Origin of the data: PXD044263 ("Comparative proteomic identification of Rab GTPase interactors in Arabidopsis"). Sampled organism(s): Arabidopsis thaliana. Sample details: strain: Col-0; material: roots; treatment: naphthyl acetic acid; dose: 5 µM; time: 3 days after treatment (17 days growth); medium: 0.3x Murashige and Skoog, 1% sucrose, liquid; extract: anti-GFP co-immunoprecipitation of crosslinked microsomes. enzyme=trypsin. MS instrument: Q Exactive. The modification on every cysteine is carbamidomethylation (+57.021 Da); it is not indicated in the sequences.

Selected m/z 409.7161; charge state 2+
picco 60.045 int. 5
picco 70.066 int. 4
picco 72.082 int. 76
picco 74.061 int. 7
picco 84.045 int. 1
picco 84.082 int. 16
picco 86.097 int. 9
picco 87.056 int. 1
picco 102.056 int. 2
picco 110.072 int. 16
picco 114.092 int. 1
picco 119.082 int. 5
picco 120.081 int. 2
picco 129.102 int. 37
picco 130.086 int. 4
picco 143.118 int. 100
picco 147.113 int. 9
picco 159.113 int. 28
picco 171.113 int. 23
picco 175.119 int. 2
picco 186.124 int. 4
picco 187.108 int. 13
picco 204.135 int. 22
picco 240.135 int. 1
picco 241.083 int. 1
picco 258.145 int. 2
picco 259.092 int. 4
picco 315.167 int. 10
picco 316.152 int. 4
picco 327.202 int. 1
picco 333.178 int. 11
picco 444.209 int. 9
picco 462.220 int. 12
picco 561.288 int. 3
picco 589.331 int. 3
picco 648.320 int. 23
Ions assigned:
mz,ion
60.045,imm. S
72.082,imm. V
84.045,imm. E-H2O
84.082,imm. K-NH3
102.056,imm. E
129.102,y1-H2O
130.086,y1-NH3
143.118,a2
147.113,y1
171.113,b2
186.124,y2-H2O
187.108,y2-NH3
204.135,y2
240.135,b3-H2O
241.083,internal EE-H2O
258.145,b3
259.092,internal EE
315.167,y3-H2O
316.152,y3-NH3
333.178,y3
444.209,y4-H2O
462.220,y4
561.288,y5
648.320,y6
What it could be:
  AVSVEEGK (99%)
Modifications: none | Calculated monoisotopic mass: 817.4181 Da | Matched intensity: 83% | Cleavages seen: 6 of 7 | Neutral mass: 817.418 Da | Residues whose order the peaks leave open: A1-V2